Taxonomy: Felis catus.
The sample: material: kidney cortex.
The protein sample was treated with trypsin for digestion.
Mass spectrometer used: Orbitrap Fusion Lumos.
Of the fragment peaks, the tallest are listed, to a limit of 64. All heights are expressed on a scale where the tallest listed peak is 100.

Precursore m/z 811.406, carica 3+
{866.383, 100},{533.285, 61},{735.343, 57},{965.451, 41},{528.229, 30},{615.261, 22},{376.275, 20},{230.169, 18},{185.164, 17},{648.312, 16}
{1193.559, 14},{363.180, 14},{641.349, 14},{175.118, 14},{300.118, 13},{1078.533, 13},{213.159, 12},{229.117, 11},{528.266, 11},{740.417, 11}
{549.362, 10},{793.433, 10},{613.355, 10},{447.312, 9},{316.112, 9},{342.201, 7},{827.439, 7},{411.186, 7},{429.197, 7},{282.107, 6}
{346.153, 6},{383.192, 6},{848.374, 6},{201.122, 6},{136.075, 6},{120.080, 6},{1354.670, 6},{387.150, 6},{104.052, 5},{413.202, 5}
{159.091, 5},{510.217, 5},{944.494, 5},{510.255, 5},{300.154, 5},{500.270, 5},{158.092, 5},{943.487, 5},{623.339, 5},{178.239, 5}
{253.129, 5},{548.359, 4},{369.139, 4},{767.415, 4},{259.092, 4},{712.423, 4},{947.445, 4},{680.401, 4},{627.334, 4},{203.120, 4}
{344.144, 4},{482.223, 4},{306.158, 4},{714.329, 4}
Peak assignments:
m/z 104.052: Imm-M
m/z 158.092: y1-NH3
m/z 175.118: y1
m/z 185.164: a2
m/z 201.122: int VE-CO
m/z 213.159: b2
m/z 229.117: int VE
m/z 259.092: int EE
m/z 282.107: int PSD-H2O
m/z 300.118: int PSD
m/z 300.154: int EGI
m/z 306.158: y2
m/z 316.112: int EEG
m/z 342.201: b3
m/z 344.144: int DLD
m/z 346.153: y3-NH3
m/z 363.180: y3
m/z 387.150: int SPSD
m/z 413.202: int PSDL
m/z 429.197: int EEGI
m/z 500.270: a5
m/z 510.255: b5-H2O
m/z 528.229: int PSDLD
m/z 528.266: b5
m/z 533.285: y5
m/z 613.355: a6
m/z 623.339: b6-H2O
m/z 641.349: b6
m/z 648.312: y6
m/z 712.423: a7
m/z 735.343: y7
m/z 740.417: b7
m/z 848.374: y8-H2O
m/z 866.383: y8
m/z 947.445: y9-H2O
m/z 965.451: y9
m/z 1078.533: y10
m/z 1193.559: y11
m/z 1354.670: b13
Best candidate: LVEEGIVSPSDLDLVMSDGLGMR, 99%
Modifications: none; Chemical formula: C103H174N26O37S2; Theoretical neutral mass: 2431.1975 Da; Intensity explained: 76%; Protein match: Crystallin lambda 1 (CRYL1, A0ABI7YSK2); Protein positions: 209-231; Precursor neutral mass: 2431.196 Da; Residues the ladder does not order: L1-V2, E4-G5, S8-L12, G19-L20